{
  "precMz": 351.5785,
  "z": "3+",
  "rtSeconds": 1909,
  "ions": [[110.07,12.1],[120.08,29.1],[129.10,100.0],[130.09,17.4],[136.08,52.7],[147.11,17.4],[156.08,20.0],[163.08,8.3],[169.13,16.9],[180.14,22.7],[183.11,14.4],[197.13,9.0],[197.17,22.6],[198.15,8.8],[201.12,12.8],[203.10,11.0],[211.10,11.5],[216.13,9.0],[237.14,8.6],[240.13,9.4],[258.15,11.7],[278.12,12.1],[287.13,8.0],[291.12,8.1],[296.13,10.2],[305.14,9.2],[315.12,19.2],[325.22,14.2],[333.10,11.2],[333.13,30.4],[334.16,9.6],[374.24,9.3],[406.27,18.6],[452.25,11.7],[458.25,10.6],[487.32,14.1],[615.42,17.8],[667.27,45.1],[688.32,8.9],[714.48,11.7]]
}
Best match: KLPVKIVQK (high)
Mass error: +1.8 ppm
Intensity explained: 31%
Cleavages seen: 6 of 8
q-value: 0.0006
Protein match: AT-rich interactive domain-containing protein 1A (ARID1A, O14497)
Protein positions: 1811-1819
Neutral mass: 1051.714 Da
Order not shown by the fragments: K1-L2, V7-Q8
Assignments: 129.10 y_1-H2O, 406.27 y_7^2, 615.42 y_5, 147.11 y_1, 130.09 y_1-NH3, 487.32 y_4, 714.48 y_6, 258.15 y_2-NH3, 374.24 y_3

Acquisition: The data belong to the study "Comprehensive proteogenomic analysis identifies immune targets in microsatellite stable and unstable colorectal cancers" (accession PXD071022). The sample was obtained from Homo sapiens. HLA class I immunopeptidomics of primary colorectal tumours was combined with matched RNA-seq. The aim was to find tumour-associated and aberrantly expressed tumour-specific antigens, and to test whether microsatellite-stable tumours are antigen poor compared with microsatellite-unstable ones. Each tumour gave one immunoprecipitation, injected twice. Sample details: material: primary tumor tissue (sigmoid colon); clinical group: colon adenocarcinoma; extract: HLA class I peptides (W6/32 immunoprecipitation). Take into account that no protease digestion was applied to these peptides. Measured on Orbitrap Ascend.